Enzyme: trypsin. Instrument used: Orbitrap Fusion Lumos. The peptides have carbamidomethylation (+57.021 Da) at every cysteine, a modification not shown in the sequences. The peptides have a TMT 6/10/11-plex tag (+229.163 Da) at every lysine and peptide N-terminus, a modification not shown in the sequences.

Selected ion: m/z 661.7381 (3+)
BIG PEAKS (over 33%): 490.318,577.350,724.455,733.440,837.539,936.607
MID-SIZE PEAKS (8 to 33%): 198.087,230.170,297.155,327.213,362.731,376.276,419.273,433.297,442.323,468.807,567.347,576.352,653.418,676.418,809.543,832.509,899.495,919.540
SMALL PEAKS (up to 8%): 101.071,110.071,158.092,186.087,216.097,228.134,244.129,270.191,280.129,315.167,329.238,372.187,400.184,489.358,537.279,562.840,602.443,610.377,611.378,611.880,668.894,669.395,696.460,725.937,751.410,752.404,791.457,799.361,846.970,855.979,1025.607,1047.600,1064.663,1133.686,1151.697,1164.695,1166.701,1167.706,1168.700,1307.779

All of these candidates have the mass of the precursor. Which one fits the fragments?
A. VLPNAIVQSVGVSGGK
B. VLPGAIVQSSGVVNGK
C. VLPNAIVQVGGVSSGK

A = VLPNAIVQSVGVSGGK.

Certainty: very strong
Peak identities:
101.071: immonium Q
158.092: internal-NA-CO
186.087: internal-NA
198.087: internal-QS-H2O
216.097: internal-QS
228.134: internal-VQ
230.170: intact tag
244.129: internal-SVG
297.155: internal-VQS-H2O
315.167: internal-VQS
329.238: b1
372.187: internal-QSVG
376.276: y1
433.297: y2
442.323: b2
490.318: y3
577.350: y4
653.418: b4
676.418: y5
696.460: a5
724.455: b5
733.440: y6
809.543: a6
832.509: y7
837.539: b6
919.540: y8
936.607: b7
1047.600: y9
1064.663: b8
1133.686: b9-H2O
1151.697: b9
1307.779: b11